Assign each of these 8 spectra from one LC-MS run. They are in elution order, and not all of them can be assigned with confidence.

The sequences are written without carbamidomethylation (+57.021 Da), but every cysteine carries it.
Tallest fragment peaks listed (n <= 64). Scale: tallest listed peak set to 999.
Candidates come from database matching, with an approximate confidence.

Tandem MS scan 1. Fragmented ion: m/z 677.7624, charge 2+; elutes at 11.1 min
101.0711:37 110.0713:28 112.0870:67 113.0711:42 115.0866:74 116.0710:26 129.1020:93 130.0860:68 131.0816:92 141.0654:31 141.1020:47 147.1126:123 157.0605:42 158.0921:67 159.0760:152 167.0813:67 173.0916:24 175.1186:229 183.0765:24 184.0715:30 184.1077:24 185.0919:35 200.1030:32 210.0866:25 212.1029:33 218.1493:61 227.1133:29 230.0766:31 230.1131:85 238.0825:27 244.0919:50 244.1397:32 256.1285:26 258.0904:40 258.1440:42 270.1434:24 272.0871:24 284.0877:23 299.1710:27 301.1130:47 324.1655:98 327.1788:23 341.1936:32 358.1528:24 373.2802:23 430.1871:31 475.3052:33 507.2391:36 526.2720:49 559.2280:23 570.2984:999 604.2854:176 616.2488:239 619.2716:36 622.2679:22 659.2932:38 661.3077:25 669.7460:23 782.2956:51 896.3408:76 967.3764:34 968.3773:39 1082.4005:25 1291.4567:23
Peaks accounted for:
m/z 147.11: y1
m/z 218.15: y2
m/z 507.24: y5
m/z 622.27: y6
m/z 782.30: y7
m/z 896.34: y8
m/z 967.38: y9
m/z 1082.40: y10
m/z 159.08: b2
m/z 129.10: y1-18
m/z 130.09: y1-17
m/z 141.07: b2-18
m/z 131.08: a2
m/z 968.38: y9 iso1
Assignment: SANDANCDSSDAK
Estimated confidence: firm
PTMs: only the fixed ones
Calculated monoisotopic mass: 1353.5103 Da
Measured neutral mass: 1353.510 Da

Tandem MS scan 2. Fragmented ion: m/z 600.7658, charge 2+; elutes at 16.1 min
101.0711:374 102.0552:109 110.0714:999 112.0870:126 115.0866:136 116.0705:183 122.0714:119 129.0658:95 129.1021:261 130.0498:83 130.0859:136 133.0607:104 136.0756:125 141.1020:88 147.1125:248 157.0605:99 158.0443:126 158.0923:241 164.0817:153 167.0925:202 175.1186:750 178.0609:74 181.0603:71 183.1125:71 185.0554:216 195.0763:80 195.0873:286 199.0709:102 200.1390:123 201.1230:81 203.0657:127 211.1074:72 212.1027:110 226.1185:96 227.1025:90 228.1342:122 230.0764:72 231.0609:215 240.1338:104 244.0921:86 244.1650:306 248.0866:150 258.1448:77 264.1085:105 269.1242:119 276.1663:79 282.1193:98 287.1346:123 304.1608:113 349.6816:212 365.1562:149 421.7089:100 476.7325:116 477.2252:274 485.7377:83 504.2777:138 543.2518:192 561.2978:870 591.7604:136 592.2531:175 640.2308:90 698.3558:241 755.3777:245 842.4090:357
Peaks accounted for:
m/z 175.12: y1
m/z 304.16: y2
m/z 504.28: y4
m/z 561.30: y5
m/z 698.36: y6
m/z 349.68: y6^2+
m/z 755.38: y7
m/z 842.41: y8
m/z 421.71: y8^2+
m/z 485.74: y9^2+
m/z 543.25: y10^2+
m/z 231.06: b2
m/z 640.23: b6
m/z 158.09: y1-17
m/z 287.13: y2-17
m/z 476.73: y9-18^2+
m/z 477.23: y9-17^2+
m/z 203.07: a2
m/z 591.76: parent-18^2+
m/z 592.25: parent-17^2+
m/z 167.09: internal GH-28
m/z 183.11: internal SI-18
m/z 195.09: internal GH
m/z 201.12: internal SI
m/z 240.13: internal GSI-18
m/z 244.09: internal DQ
m/z 258.14: internal GSI
m/z 264.11: internal SGH-18
m/z 282.12: internal SGH
m/z 101.07: immonium Q
m/z 102.06: immonium E
m/z 110.07: immonium H
m/z 112.09: immonium R-17
Assignment: N(deam)DQSGHGSIER
Estimated confidence: firm
PTMs: deamidation on N1
Calculated monoisotopic mass: 1199.5167 Da
Measured neutral mass: 1199.517 Da

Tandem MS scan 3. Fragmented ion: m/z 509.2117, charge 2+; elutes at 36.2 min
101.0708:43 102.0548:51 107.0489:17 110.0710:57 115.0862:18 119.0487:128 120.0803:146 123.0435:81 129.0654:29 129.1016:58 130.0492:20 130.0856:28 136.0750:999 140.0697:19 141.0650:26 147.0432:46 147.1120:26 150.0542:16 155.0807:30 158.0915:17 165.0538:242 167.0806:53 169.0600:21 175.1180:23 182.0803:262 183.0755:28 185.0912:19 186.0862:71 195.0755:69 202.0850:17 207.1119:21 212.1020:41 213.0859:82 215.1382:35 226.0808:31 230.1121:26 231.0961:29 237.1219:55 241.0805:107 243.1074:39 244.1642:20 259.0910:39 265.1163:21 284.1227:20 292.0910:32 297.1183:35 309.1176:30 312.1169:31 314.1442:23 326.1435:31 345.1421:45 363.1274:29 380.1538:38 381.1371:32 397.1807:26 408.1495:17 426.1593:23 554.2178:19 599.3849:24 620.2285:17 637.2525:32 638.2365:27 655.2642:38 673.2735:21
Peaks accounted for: none made
Assignment: no confident match
Measured neutral mass: 1016.409 Da

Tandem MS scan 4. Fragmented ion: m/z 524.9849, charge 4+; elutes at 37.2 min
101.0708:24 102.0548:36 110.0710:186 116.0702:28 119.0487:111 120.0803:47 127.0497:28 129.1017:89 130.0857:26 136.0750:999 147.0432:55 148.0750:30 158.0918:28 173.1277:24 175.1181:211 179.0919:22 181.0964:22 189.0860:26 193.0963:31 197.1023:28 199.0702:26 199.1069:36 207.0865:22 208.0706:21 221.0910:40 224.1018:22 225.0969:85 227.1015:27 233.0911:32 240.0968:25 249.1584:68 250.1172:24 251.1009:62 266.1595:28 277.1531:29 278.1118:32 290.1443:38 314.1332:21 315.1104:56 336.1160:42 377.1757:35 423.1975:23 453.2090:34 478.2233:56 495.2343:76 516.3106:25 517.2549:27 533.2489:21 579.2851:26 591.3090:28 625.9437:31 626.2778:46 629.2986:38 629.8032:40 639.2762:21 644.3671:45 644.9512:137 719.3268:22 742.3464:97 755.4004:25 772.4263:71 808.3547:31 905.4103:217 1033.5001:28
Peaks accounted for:
m/z 175.12: y1
m/z 290.14: y2
m/z 377.18: y3
m/z 478.22: y4
m/z 591.31: y5
m/z 808.35: y7
m/z 905.41: y8
m/z 453.21: y8^2+
m/z 1033.50: y9
m/z 517.25: y9^2+
m/z 629.30: y11^2+
m/z 742.35: y13^2+
m/z 495.23: y13^3+
m/z 533.25: y14^3+
m/z 625.94: y16^3+
m/z 644.95: y17^3+
m/z 221.09: b2
m/z 336.12: b3
m/z 158.09: y1-17
m/z 193.10: a2
m/z 189.09: internal TS
m/z 197.10: internal SH-28
m/z 199.11: internal PE-28
m/z 207.09: internal SH-18
m/z 225.10: internal SH
m/z 227.10: internal PE
m/z 250.12: internal YN-28
m/z 266.16: internal HK
m/z 278.11: internal YN
m/z 314.13: internal PES
m/z 315.11: internal PGC
m/z 579.29: internal PESHK
m/z 102.05: immonium E
m/z 110.07: immonium H
m/z 136.08: immonium Y
m/z 626.28: y16^3+ iso1
m/z 629.80: y11^2+ iso1
Assignment: YGDYNPESHKPGCLTSDR isolated at M+1
Estimated confidence: firm
PTMs: only the fixed ones
Calculated monoisotopic mass: 2094.9065 Da
Measured neutral mass: 2095.910 Da (M+1 peak)

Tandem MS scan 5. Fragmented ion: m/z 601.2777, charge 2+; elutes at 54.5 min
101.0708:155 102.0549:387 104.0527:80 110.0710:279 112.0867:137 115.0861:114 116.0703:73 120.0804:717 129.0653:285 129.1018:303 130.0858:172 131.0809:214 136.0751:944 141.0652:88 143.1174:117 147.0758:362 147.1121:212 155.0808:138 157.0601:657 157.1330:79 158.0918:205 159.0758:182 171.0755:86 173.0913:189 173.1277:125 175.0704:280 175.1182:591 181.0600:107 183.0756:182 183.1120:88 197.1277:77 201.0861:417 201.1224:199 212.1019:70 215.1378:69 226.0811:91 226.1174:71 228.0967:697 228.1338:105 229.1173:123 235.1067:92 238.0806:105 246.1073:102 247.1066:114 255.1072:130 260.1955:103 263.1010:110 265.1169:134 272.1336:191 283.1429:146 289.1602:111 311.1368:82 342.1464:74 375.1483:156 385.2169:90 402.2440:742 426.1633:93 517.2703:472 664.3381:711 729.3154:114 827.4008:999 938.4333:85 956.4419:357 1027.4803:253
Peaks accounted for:
m/z 175.12: y1
m/z 289.16: y2
m/z 402.24: y3
m/z 517.27: y4
m/z 664.34: y5
m/z 827.40: y6
m/z 956.44: y7
m/z 1027.48: y8
m/z 175.07: b2
m/z 246.11: b3
m/z 375.15: b4
m/z 158.09: y1-17
m/z 272.13: y2-17
m/z 385.22: y3-17
m/z 938.43: y7-18
m/z 157.06: b2-18
m/z 228.10: b3-18
m/z 147.08: a2
m/z 131.08: internal SA-28
m/z 141.07: internal SA-18
m/z 159.08: internal SA
m/z 173.09: internal AE-28
m/z 183.08: internal AE-18
m/z 201.09: internal AE
m/z 201.12: internal DL-28
m/z 228.13: internal LN
m/z 229.12: internal DL
m/z 235.11: internal FD-28
m/z 263.10: internal FD
m/z 283.14: internal YF-28
m/z 311.14: internal YF
m/z 426.16: internal YFD
m/z 102.05: immonium E
m/z 112.09: immonium R-17
m/z 120.08: immonium F
m/z 136.08: immonium Y
Assignment: SSAEYFDLNR
Estimated confidence: firm
PTMs: none
Calculated monoisotopic mass: 1200.5411 Da
Measured neutral mass: 1200.541 Da

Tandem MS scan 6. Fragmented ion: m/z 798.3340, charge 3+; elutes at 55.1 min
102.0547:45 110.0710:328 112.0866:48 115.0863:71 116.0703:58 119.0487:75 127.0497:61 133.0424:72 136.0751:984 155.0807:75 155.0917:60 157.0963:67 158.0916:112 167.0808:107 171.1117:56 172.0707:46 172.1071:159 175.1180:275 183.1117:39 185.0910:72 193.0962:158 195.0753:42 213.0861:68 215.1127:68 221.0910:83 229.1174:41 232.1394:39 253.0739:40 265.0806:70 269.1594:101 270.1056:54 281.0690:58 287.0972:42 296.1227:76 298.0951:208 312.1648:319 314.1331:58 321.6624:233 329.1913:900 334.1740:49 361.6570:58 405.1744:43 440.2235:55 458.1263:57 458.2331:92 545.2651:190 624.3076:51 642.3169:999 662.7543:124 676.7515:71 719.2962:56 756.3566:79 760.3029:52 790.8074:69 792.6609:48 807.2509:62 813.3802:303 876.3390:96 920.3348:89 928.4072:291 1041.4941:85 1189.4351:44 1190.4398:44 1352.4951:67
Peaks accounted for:
m/z 175.12: y1
m/z 232.14: y2
m/z 329.19: y3
m/z 458.23: y4
m/z 545.27: y5
m/z 642.32: y6
m/z 321.66: y6^2+
m/z 756.36: y7
m/z 813.38: y8
m/z 928.41: y9
m/z 1041.49: y10
m/z 171.11: b2
m/z 334.17: b3
m/z 760.30: b6
m/z 920.33: b7
m/z 1189.44: b10
m/z 1352.50: b11
m/z 676.75: b11^2+
m/z 790.81: b13^2+
m/z 876.34: b15^2+
m/z 158.09: y1-17
m/z 215.11: y2-17
m/z 312.16: y3-17
m/z 440.22: y4-18
m/z 624.31: y6-18
m/z 792.66: parent-17^3+
m/z 155.08: internal PG
m/z 157.10: internal PS-28
m/z 167.08: internal PS-18
m/z 172.07: internal GN
m/z 185.09: internal PS
m/z 193.10: internal GY-28
m/z 213.09: internal PN(deam)
m/z 221.09: internal GY
m/z 229.12: internal LD
m/z 270.11: internal PN(deam)G
m/z 287.10: internal DGN
m/z 296.12: internal PSE-18
m/z 298.10: internal CH
m/z 314.13: internal PSE
m/z 458.13: internal CHC
m/z 102.05: immonium E
m/z 110.07: immonium H
m/z 112.09: immonium R-17
m/z 133.04: immonium C(cam)
m/z 136.08: immonium Y
m/z 1190.44: b10 iso1
Assignment: IGYECHCPN(deam)GYLDGNPSEPGR
Estimated confidence: good
PTMs: deamidation on N9
Calculated monoisotopic mass: 2391.9848 Da
Measured neutral mass: 2391.980 Da

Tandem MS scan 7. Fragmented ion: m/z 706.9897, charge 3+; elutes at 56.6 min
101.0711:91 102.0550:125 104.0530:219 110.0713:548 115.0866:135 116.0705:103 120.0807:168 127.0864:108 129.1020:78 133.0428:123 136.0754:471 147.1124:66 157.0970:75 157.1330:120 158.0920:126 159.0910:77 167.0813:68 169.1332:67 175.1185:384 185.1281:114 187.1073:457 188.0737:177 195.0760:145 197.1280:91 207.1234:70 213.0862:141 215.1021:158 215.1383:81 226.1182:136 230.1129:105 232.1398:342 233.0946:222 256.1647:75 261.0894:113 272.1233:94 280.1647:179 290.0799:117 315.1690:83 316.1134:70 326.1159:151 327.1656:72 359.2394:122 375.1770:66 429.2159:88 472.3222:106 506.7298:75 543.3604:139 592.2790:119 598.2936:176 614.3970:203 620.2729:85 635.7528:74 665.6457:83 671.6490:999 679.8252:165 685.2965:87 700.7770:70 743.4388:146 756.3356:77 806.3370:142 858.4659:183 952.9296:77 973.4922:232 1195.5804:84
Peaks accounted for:
m/z 175.12: y1
m/z 232.14: y2
m/z 685.30: y6
m/z 756.34: y7
m/z 1195.58: y11
m/z 598.29: y11^2+
m/z 679.83: y12^2+
m/z 952.93: y17^2+
m/z 215.10: b2
m/z 272.12: b3
m/z 158.09: y1-17
m/z 187.11: a2
m/z 327.17: internal PQT
m/z 101.07: immonium Q
m/z 102.06: immonium E
m/z 110.07: immonium H
m/z 133.04: immonium C(cam)
m/z 136.08: immonium Y
Assignment: DVGSCEIYPQTLAHNSN(deam)GR
Estimated confidence: fair
Other candidates: DVGSCEIYPQTLAHN(deam)SNGR (speculative)
Measured neutral mass: 2117.947 Da

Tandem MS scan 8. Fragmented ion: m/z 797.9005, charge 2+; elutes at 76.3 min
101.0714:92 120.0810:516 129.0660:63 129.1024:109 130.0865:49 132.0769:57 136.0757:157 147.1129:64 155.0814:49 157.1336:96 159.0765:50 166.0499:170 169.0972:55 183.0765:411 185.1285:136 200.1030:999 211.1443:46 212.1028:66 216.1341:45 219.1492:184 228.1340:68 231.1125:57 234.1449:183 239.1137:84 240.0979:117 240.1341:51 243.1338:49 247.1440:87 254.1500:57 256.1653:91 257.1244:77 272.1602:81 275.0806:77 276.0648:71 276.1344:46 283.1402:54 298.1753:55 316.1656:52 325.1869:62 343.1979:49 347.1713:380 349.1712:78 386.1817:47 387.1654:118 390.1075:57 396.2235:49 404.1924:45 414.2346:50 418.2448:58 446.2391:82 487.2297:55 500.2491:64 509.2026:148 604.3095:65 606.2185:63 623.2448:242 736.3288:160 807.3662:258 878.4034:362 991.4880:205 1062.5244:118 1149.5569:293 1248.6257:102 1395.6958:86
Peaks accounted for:
m/z 147.11: y1
m/z 234.14: y2
m/z 349.17: y3
m/z 509.20: y4
m/z 623.24: y5
m/z 736.33: y6
m/z 807.37: y7
m/z 878.40: y8
m/z 991.49: y9
m/z 1062.52: y10
m/z 1149.56: y11
m/z 1248.63: y12
m/z 1395.70: y13
m/z 200.10: b2
m/z 347.17: b3
m/z 446.24: b4
m/z 604.31: b6
m/z 129.10: y1-18
m/z 130.09: y1-17
m/z 216.13: y2-18
m/z 606.22: y5-17
m/z 183.08: b2-17
m/z 418.24: a4
m/z 157.13: internal AI-28
m/z 159.08: internal SA
m/z 185.13: internal AI
m/z 219.15: internal FV-28
m/z 228.13: internal LN
m/z 247.14: internal FV
m/z 254.15: internal SAI-18
m/z 256.17: internal AIA
m/z 272.16: internal SAI
m/z 275.08: internal NC
m/z 276.06: internal CD
m/z 276.13: internal QF
m/z 343.20: internal SAIA
m/z 390.11: internal NCD
m/z 101.07: immonium Q
m/z 120.08: immonium F
Assignment: AQFVSAIAALNCDSK
Estimated confidence: firm
PTMs: only the fixed ones
Calculated monoisotopic mass: 1593.7821 Da
Measured neutral mass: 1593.786 Da

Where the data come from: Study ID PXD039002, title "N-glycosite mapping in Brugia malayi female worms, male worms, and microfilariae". Sample: Brugia malayi. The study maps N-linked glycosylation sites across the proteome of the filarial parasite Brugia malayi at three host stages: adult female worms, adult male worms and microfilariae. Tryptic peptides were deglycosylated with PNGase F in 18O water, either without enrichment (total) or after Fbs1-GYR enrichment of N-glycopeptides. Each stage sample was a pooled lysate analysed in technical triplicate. Proteins were proteolysed with trypsin. Data were collected with HCD fragmentation on Q Exactive.